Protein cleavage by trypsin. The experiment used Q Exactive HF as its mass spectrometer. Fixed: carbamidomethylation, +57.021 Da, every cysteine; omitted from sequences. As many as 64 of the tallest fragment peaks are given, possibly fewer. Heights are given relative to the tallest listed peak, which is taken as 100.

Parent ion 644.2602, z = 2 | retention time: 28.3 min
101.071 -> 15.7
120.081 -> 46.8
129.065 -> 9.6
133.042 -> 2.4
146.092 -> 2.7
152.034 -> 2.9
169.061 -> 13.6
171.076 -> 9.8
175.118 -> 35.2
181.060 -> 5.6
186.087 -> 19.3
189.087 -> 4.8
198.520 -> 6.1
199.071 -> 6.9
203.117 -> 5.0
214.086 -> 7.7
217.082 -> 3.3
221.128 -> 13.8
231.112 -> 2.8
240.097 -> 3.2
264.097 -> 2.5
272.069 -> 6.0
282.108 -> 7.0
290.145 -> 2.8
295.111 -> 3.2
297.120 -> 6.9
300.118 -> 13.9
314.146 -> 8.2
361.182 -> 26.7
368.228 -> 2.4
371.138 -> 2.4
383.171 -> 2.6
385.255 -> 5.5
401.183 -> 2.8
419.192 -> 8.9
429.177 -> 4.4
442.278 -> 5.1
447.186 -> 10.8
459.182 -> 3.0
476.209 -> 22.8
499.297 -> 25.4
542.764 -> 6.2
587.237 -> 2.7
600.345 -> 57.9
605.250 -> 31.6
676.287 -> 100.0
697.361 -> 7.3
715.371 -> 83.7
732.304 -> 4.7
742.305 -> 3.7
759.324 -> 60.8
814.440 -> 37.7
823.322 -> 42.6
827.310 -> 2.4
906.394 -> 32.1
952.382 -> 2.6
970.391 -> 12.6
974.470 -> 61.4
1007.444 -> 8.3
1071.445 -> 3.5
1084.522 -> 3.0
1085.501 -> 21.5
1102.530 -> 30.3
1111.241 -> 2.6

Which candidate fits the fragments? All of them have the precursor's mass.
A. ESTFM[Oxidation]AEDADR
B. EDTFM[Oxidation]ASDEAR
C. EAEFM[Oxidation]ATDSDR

The peptide is ESTFM[Oxidation]AEDADR (A). Matched b and y ions per candidate: 10 for A, 1 for B and 2 for C.

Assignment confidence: secure
Explained peaks: y1 +R 175.12 | y2 +D 290.15 | y3 +A 361.18 | y4 +D 476.21 | y5 +E 605.25 | y6 +A 676.29 | y7 +M[Oxidation] 823.32 | y8 +F 970.39 | y9 +T 1071.45 | b2 +ES 217.08 | y4-NH3 459.18 | y5-H2O 587.24 | y7-CH4SO 759.32 | y8-CH4SO 906.39 | y8-H2O 952.38 | y9-CH4SO 1007.44 | b2-H2O 199.07 | b3-H2O 300.12 | b4-H2O 447.19 | a2 189.09 | imm(F) 120.08
Another precursor seems to contribute: GQQCVDTGGPIR, charge 2, m/z 644.31; its peaks: b2 186.09 | b3 314.15 | y3 385.26 | y4 442.28 | y5 499.30 | y6 600.35 | y7 715.37 | y8 814.44 | y9 974.47 | y10 1102.53